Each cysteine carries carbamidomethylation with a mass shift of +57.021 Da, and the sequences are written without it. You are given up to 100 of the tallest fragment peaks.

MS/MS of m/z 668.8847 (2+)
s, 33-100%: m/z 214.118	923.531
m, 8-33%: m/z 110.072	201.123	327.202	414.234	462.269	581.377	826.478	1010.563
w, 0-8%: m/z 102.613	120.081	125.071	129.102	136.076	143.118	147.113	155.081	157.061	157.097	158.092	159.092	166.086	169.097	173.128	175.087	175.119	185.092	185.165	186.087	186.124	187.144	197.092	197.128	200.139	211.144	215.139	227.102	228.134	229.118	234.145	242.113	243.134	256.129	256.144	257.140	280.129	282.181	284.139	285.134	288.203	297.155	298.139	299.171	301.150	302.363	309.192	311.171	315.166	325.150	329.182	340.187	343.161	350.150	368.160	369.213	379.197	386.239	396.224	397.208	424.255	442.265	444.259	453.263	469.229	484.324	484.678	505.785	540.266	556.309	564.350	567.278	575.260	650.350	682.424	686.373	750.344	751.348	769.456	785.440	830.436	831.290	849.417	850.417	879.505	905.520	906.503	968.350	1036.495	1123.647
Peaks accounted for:
155.081,internal-PG
157.097,internal-SP-CO
158.092,y1-NH3
173.128,internal-LS-CO
175.119,y1
185.092,internal-SP
186.124,a2
197.092,b2-NH3
197.128,internal-PV
200.139,internal-NL-CO
201.123,internal-LS
214.118,b2
228.134,internal-NL
242.113,internal-SPG
288.203,y2
297.155,internal-NLS-H2O
309.192,b3-H2O
315.166,internal-NLS
327.202,b3
343.161,internal-PGST
386.239,a4
396.224,b4-H2O
397.208,b4-NH3
414.234,b4
453.263,y9-H2O++
462.269,y9++
484.324,y4
505.785,y10++
564.350,y5-NH3
581.377,y5
682.424,y6
769.456,y7
826.478,y8
905.520,y9-H2O
906.503,y9-NH3
923.531,y9
1010.563,y10
1123.647,y11
Matches:
#1 VNLSPGSTPPVIR - 99%
Calculated monoisotopic mass: 1335.7510 Da
Mass error: +2.8 ppm
Matched intensity: 66%
Bond coverage: 10 of 12
Residues the ladder does not order: V1-N2, P10-V11

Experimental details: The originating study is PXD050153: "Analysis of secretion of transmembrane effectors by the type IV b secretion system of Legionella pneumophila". The sample material stems from Legionella pneumophila. Proteolytic enzyme: trypsin. Peptides were fragmented with HCD and the spectra were recorded on Q Exactive.